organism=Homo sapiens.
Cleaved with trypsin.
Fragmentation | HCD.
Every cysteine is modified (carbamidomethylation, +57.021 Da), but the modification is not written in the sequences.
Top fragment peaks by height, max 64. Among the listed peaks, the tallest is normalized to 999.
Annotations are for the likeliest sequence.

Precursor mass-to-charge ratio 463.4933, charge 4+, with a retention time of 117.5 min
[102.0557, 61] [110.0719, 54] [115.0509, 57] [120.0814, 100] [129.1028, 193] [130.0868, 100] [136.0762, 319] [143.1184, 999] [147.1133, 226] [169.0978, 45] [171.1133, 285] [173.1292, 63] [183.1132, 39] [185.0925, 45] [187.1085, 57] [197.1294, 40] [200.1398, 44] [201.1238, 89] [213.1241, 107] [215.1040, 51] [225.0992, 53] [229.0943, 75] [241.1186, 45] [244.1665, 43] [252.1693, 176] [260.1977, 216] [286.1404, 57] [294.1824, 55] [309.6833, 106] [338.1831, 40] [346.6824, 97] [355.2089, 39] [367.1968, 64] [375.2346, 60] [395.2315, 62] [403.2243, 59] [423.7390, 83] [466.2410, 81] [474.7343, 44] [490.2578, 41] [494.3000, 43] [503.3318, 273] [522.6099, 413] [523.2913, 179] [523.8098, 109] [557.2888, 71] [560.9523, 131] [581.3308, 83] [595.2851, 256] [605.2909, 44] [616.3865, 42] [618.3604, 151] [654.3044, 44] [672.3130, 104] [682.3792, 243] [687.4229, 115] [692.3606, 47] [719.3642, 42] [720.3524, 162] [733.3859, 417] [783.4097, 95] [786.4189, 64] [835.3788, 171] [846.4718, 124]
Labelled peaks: y1 at 147.11 | y4 at 503.33 | y4^2 at 252.17 | y5 at 618.36 | y5^2 at 309.68 | y6 at 733.39 | y6^2 at 367.20 | y7 at 846.47 | y7^2 at 423.74 | y12^3 at 490.26 | y13^2 at 783.41 | y13^3 at 522.61 | y14^3 at 560.95 | b2 at 171.11 | b3 at 286.14 | y1-18 at 129.10 | y1-17 at 130.09 | a2 at 143.12 | int(VD-28) at 187.11 | int(VD) at 215.10 | int(PMRAT) at 557.29 | int(PMRATY) at 720.35 | imm(Y) at 136.08
First choice: AVDPMRATYLDDLRSK
Confidence: 0.99
Calculated mass: 1849.9356 Da | Mass error: +4.6 ppm | Share of listed intensity explained: 58% | Species: Homo sapiens | Precursor neutral mass: 1849.944 Da
Likely also present: HSLQEITSVTFK (3+, m/z 463.92): b2 at 225.10 | y2 at 294.18 | b3 at 338.18 | y3 at 395.23 | b4 at 466.24 | y4 at 494.30 | y5 at 581.33 | b5 at 595.29 | y6 at 682.38